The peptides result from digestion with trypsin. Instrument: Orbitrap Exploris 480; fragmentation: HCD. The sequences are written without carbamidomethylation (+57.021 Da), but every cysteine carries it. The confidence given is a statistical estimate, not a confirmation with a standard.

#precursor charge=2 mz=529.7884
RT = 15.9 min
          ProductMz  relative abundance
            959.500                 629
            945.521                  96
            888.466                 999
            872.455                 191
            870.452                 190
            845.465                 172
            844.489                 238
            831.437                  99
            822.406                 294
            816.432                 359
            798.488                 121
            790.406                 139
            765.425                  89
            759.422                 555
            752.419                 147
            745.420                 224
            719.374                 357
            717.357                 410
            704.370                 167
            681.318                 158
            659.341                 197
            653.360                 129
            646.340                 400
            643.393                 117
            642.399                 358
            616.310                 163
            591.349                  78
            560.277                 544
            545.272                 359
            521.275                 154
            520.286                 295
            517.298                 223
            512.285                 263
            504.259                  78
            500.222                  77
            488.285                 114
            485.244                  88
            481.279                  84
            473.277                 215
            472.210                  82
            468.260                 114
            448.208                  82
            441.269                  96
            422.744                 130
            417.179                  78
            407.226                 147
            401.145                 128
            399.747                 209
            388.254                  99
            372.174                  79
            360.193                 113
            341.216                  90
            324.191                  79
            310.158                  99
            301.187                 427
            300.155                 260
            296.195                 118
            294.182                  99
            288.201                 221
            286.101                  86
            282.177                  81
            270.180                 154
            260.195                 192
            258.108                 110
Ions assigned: [(260.195, "y2 +LK"), (388.254, "y3 +Q"), (517.298, "y4 +E"), (646.340, "y5 +E"), (759.422, "y6 +L"), (888.466, "y7 +E"), (959.500, "y8 +A"), (300.155, "b3 +VAE"), (870.452, "y7-H2O"), (521.275, "precursor-NH3^2+"), (372.174, "int. ELE")]
First choice: VAELEEQLK (prob. 99%)
Error: -3.1 ppm; Matched intensity: 29%; Cleavages seen: 7 of 8; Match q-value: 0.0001; Neutral mass: 1057.562 Da; Order taken from the database: L8-K9
Probable co-eluting peptide: QLVTAPM(ox)PGK (2+, m/z 529.29): y3 301.187, b3 341.216, y5 545.272, y6 616.310, y7 717.357, y8 816.432